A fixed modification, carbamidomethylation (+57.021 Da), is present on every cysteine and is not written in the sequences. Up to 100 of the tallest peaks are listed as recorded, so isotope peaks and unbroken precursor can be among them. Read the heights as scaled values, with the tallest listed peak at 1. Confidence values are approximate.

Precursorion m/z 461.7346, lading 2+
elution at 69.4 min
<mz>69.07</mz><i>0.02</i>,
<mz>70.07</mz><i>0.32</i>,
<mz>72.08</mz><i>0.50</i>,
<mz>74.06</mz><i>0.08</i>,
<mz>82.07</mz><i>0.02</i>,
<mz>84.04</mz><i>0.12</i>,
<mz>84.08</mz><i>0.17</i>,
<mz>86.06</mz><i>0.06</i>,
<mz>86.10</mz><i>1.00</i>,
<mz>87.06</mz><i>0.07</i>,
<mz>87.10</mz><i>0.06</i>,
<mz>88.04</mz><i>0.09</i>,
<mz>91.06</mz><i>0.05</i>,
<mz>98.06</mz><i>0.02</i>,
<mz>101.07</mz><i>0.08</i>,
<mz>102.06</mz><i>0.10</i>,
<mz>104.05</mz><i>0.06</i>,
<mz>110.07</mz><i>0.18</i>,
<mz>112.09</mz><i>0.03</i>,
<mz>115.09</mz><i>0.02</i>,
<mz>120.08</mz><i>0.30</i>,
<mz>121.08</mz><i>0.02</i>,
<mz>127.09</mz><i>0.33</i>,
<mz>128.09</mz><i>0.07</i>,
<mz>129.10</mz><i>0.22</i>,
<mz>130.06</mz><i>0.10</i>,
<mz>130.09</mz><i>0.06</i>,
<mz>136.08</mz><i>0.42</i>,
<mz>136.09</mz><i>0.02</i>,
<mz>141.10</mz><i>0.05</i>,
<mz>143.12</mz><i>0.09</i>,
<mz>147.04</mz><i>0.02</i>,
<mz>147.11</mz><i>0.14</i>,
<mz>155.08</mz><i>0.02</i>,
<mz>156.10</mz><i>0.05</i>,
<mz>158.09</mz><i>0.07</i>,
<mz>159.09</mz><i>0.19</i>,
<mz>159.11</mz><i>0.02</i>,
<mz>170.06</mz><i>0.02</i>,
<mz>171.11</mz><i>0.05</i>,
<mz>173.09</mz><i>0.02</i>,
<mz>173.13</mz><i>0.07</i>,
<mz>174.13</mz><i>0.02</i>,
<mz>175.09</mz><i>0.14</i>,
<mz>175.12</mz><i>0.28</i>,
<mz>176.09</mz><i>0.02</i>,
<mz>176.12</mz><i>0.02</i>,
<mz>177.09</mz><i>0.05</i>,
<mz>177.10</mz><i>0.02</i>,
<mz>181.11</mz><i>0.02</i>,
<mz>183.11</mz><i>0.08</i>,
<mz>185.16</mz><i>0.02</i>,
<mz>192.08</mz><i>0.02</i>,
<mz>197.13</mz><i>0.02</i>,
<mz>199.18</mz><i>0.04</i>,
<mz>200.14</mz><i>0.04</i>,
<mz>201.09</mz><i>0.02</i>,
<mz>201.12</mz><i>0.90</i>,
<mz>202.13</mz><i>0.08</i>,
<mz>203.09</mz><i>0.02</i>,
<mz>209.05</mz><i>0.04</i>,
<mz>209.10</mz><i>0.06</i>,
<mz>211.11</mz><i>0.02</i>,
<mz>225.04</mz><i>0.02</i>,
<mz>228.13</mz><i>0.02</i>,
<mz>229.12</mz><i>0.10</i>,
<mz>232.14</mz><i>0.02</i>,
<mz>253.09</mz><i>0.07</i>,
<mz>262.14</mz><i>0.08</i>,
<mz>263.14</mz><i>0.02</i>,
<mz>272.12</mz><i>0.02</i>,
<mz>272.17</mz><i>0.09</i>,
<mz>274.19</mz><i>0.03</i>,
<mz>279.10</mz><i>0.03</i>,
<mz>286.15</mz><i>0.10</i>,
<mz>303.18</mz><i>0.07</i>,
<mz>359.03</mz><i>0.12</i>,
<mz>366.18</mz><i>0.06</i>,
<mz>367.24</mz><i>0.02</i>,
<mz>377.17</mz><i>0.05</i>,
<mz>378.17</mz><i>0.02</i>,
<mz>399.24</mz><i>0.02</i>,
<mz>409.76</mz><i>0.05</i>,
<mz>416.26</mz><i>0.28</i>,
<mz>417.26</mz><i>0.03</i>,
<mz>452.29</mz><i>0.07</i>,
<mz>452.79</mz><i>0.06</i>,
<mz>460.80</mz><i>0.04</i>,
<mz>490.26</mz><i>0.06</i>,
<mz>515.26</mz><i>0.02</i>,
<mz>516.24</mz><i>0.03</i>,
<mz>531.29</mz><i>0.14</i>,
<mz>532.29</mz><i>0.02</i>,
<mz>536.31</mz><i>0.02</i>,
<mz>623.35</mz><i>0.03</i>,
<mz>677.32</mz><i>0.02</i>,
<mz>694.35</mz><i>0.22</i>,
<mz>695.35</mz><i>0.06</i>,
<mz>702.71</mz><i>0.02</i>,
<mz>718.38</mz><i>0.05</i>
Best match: DIYDLGAR
Confidence: 0.99
Alternatives: none
Molecular formula: C40H63N11O14; Calculated mass: 921.4556 Da; Error: -1.0 ppm; Bond coverage: 5 of 7; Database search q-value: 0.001; Protein's organism: Glycine max; Precursor neutral mass: 921.455 Da; Stretches of unproven order: D1-I2, G6-A7
Fragment annotation:
immonium L/I	86.10
immonium L/I iso1	87.10
a1	88.04
immonium R-NH3	112.09
immonium Y	136.08
LG-CO internal	143.12
y1-NH3	158.09
LG internal	171.11
y1	175.12
y1 iso1	176.12
a2	201.12
a2 iso1	202.13
b2-H2O	211.11
b2	229.12
YD internal	279.10
y3-NH3	286.15
y3	303.18
y4-NH3	399.24
y4	416.26
y4 iso1	417.26
y5	531.29
y5 iso1	532.29
y6	694.35

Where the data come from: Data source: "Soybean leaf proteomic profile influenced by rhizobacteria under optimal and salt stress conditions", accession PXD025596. The material is from Glycine max. Recorded for this sample: material: leaf; setting: growth chamber, vermiculite; time: 28 days after planting. Digestion enzyme: trypsin. For these measurements the instrument was Q Exactive HF.